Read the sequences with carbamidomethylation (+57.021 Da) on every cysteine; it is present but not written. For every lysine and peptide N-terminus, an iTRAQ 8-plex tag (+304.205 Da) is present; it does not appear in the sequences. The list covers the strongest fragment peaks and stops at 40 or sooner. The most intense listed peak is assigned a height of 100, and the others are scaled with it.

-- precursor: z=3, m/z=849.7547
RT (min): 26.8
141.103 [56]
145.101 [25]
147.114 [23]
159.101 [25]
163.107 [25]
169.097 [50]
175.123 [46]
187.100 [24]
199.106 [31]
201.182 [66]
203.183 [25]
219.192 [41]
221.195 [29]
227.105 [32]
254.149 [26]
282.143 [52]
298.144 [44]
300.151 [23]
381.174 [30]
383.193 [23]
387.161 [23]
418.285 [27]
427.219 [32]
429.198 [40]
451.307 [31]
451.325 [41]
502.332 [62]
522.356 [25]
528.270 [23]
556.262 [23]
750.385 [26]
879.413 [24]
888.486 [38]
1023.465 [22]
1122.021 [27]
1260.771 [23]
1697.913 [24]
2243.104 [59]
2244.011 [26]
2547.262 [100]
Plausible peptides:
1) SGWDEYGIAYGRPSSDITIR	60%
2) something unlisted	40%
Neutral mass: 2546.242 Da
Annotated peaks:
* 502.332 = y4
* 750.385 = b4
* 879.413 = b5
* 888.486 = y8
* 1023.465 = b16 2+
* 1122.021 = b18-NH3 2+
* 2547.262 = p

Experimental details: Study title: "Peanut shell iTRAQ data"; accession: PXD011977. Sample species: Arachis hypogaea. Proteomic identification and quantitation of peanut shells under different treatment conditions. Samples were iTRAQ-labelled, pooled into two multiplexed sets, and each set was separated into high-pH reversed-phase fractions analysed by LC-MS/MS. Experimental condition: run type: fraction series; material: shell; extract: high-pH reversed-phase peptide fraction; itraq channels: mixed treatment conditions. The protease used was trypsin. Instrument: TripleTOF 5600.